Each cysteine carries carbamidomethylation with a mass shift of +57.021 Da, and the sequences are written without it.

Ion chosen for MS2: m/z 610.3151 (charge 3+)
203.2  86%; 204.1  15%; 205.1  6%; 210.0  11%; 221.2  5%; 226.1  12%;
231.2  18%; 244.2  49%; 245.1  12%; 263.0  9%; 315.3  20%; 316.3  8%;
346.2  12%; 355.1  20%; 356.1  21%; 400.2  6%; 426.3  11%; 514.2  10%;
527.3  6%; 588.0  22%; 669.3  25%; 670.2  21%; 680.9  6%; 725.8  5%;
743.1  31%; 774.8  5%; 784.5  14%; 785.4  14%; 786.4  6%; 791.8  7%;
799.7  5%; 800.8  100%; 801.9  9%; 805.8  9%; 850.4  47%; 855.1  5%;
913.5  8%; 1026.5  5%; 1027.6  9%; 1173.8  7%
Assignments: 244.2 (y2 +PK) | 315.3 (y3 +A) | 527.3 (y5 +VI) | 784.5 (y8 +GAE) | 1173.8 (y11 +FNK) | 669.3 (y12++ +Y) | 231.2 (b2 +MV) | 346.2 (b3 +D) | 226.1 (y2-H2O) | 1027.6 (b8-H2O) | 203.2 (a2) | 514.2 (y10++ or b8-H2O++)
Sequence: MVDFYFNKGAEVIAPK (prob. 0.99)
Modifications: none
Molecular formula: C86H129N19O23S
Calculated mass: 1827.9229 Da
Backbone bonds with an ion: 8 of 15
Taxon: Caenorhabditis elegans

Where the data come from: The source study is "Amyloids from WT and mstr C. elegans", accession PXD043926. Species: Caenorhabditis elegans. Conditions of this sample: strain: N2; genotype: wild type; material: whole worms; time: young adult; extract: amyloid enrichment (water-recovered, NaCl-precipitated insoluble fraction). Proteins were subjected to digestion with trypsin. The instrument in this experiment was Orbitrap Fusion Lumos; ions were fragmented by HCD. MS2 resolution: low (0.5 m/z tolerance).